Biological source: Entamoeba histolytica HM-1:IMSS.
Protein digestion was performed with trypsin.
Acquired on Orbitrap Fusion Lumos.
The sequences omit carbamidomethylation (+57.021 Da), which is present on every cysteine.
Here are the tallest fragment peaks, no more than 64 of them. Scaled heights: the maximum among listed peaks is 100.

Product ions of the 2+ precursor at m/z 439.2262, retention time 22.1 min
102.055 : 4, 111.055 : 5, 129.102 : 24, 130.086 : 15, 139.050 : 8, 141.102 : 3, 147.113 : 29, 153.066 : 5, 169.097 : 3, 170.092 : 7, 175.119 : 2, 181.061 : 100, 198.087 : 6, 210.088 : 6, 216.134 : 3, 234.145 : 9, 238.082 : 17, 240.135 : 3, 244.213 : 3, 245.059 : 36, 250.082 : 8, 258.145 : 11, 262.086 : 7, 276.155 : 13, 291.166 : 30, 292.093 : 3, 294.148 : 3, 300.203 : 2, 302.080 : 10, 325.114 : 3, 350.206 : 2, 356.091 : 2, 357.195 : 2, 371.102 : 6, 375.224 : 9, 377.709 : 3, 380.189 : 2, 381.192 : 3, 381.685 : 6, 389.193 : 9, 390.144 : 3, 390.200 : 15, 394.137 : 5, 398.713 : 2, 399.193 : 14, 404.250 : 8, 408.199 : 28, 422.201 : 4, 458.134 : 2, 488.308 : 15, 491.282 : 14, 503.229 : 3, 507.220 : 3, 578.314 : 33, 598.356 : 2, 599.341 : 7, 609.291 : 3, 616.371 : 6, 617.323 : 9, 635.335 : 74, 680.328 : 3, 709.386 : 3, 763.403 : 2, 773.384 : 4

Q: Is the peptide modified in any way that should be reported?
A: Yep: oxidation on M2.

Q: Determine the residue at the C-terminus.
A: K, that is, lysine.

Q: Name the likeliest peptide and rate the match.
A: NM(+15.99)QLVEK
Probability: 0.99

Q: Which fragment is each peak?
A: 147.113 (y1), 276.155 (y2), 375.224 (y3), 488.308 (y4), 616.371 (y5), 763.403 (y6), 262.086 (b2), 390.144 (b3), 503.229 (b4), 129.102 (y1-H2O), 130.086 (y1-NH3), 258.145 (y2-H2O), 598.356 (y5-H2O), 599.341 (y5-NH3), 198.087 (b2-CH4SO), 245.059 (b2-NH3), 102.055 (immonium E)

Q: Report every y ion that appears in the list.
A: y1, y2, y3, y4, y5 and y6.